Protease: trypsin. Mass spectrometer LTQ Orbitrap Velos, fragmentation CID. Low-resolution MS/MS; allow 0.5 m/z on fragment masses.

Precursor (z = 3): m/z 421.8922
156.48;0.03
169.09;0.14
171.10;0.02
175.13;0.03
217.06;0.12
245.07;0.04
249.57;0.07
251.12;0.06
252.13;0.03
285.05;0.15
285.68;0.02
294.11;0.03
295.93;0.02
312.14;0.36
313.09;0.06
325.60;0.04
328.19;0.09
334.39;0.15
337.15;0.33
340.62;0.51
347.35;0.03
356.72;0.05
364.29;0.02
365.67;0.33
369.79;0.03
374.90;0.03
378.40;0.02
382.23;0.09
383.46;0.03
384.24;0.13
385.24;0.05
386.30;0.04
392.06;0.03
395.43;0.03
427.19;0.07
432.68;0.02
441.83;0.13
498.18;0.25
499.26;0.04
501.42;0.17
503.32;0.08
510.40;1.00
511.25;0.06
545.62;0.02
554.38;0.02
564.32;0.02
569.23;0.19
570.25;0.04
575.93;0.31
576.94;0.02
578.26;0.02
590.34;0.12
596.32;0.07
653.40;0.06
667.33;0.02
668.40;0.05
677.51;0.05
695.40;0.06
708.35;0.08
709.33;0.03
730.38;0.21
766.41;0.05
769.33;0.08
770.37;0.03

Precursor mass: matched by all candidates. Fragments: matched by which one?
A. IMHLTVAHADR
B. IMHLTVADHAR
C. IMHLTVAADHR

C, i.e. IMHLTVAADHR. b and y ions matched to peaks: 19 for A, 19 for B and 22 for C.

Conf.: 99%
Assignments:
175.13  y(1)
217.06  a(2)
245.07  b(2)
285.05  y(5)^2
312.14  y(2)
340.62  y(9)^3
382.23  b(3)
427.19  y(3)
441.83  y(8)^2
498.18  y(4)
499.26  y(4) 13C
501.42  y(9)-H2O^2
510.40  y(9)^2
569.23  y(5)
570.25  y(5) 13C
575.93  y(10)^2
578.26  b(5)-H2O
596.32  b(5)
668.40  y(6)
695.40  b(6)
766.41  b(7)
769.33  y(7)
770.37  y(7) 13C